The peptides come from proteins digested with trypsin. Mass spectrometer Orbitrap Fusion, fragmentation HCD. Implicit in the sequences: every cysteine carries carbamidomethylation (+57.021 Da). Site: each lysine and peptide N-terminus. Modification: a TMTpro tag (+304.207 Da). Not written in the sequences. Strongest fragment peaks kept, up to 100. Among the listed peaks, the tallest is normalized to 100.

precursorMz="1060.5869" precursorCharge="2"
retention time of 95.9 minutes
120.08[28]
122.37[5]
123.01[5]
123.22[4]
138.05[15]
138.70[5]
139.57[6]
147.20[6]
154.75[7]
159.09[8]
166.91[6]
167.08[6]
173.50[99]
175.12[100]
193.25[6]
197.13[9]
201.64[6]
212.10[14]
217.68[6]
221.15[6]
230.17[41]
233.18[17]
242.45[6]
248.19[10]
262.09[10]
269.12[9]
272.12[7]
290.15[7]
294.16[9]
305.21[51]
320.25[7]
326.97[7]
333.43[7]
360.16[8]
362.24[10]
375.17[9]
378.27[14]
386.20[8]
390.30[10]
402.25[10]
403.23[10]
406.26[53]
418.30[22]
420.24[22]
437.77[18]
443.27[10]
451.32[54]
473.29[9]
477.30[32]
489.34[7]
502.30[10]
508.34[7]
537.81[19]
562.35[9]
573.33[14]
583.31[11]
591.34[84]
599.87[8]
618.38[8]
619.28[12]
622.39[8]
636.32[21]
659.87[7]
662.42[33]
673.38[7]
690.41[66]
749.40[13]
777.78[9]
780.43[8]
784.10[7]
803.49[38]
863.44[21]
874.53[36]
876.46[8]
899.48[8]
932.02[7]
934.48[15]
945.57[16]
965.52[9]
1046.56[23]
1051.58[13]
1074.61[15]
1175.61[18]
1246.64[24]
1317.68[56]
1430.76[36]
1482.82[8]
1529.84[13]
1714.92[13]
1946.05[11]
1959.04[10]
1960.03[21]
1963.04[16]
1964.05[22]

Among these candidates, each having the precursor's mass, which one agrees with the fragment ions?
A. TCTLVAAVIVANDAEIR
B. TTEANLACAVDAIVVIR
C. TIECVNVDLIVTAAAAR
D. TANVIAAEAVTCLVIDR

Option D, TANVIAAEAVTCLVIDR.

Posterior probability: 99%
Assignments:
175.12: y1
262.09: internal-TC
272.12: internal-AAE
290.15: y2
305.21: tag ion
375.17: internal-TCL
378.27: a1
386.20: y3-NH3
403.23: y3
406.26: b1
477.30: b2
502.30: y4
573.33: b3-H2O
591.34: b3
662.42: a4
673.38: b4-NH3
690.41: b4
803.49: b5
874.53: b6
876.46: y7
945.57: b7
1046.56: y9
1051.58: parent-H2O(2+)
1074.61: b8
1175.61: y10
1246.64: y11
1317.68: y12
1430.76: y13
1529.84: y14
1714.92: y16
1946.05: b16